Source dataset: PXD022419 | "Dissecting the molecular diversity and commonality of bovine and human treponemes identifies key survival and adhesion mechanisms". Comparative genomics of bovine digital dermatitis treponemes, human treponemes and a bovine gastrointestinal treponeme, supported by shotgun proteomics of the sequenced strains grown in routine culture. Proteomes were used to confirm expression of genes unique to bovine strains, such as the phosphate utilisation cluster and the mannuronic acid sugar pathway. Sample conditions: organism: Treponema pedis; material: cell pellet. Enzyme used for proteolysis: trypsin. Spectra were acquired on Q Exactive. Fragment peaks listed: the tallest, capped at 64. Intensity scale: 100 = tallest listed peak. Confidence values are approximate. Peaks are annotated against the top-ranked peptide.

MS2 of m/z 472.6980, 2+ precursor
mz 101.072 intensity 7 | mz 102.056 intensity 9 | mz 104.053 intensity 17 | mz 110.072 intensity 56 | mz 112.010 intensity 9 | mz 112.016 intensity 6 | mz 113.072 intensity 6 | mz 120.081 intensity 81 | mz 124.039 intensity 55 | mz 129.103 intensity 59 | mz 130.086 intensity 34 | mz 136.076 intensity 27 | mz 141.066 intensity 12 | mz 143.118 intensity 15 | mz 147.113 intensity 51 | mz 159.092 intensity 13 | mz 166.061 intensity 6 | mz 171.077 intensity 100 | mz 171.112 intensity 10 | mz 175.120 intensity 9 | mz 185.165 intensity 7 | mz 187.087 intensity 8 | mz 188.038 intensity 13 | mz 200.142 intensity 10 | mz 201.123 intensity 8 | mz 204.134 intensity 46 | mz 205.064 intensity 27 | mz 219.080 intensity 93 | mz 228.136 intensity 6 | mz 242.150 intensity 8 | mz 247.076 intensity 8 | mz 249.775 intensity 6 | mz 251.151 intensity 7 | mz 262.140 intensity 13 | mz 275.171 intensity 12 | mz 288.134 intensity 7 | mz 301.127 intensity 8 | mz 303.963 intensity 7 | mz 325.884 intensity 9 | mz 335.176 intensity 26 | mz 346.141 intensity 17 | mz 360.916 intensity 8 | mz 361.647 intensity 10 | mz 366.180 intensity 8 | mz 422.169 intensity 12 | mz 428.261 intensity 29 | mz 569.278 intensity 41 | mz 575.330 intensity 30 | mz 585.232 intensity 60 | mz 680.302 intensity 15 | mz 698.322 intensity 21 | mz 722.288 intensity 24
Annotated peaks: imm E 102.056, imm M 104.053, imm F 120.081, y(1)-H2O 129.103, y(1)-NH3 130.086, y(1) 147.113, y(2) 204.134, a(2) 219.080, b(2) 247.076, y(3) 335.176, y(5) 569.278, y(6) 698.322
Candidates:
  DMESFMGK (0.99)
Modified residues: none
Formula: C39H61N9O14S2
Theoretical neutral mass: 943.3779 Da
Precursor error: +3.7 ppm
Intensity explained: 41%
Cleavages seen: 5 of 7
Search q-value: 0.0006
Protein match: Sigma factor regulatory protein (TPE_1494, S6A8K5)
Protein positions: 533-540